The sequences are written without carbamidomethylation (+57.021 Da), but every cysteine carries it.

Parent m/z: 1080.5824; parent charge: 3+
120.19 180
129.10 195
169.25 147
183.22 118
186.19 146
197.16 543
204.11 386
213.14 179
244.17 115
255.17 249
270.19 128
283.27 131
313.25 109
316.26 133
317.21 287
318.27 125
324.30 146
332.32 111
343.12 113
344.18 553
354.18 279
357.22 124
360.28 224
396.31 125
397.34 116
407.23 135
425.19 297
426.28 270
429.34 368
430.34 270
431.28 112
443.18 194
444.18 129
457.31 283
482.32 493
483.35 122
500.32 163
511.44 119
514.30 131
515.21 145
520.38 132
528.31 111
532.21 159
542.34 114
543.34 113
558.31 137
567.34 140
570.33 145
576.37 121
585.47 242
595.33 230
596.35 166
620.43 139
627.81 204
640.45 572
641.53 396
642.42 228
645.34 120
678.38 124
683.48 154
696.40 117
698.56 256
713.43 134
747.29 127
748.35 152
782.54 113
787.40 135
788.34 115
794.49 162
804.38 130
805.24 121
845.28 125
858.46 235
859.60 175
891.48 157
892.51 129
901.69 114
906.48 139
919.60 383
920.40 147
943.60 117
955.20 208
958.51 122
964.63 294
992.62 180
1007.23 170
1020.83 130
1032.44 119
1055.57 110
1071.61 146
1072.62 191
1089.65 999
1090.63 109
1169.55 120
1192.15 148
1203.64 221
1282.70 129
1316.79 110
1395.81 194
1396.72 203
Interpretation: (+26.02)-LGFIYQFHHLLPDFTALENVAM(+15.99)PLLIGK
Estimated confidence: 90%
Modifications: an acetaldehyde adduct on the N-terminus and oxidation on M22 | Monoisotopic mass: 3238.7253 Da | Backbone bonds with an ion: 19 of 27 | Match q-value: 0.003 | Observed mass: 3238.725 Da
Identified fragments:
120.19 → Imm-F
129.10 → y1-H2O
197.16 → b2
204.11 → y2
317.21 → y3
344.18 → b3
430.34 → y4
457.31 → b4
543.34 → y5
585.47 → b9++
620.43 → b5
640.45 → y6
698.56 → b11++
748.35 → b6
787.40 → y7
804.38 → b13++
858.46 → y8
919.60 → b15-H2O++
1020.83 → b17++
1032.44 → b8
1071.61 → y10
1169.55 → b9
1282.70 → b10
1395.81 → b11

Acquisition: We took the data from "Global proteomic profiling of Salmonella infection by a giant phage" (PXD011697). The sample: organism: Salmonella enterica serovar Typhimurium; material: cells; medium: M9CA medium with glucose. Protease for the digest: trypsin. Spectra from Orbitrap Fusion Lumos. The fragment scans are low resolution (about ±0.5 m/z).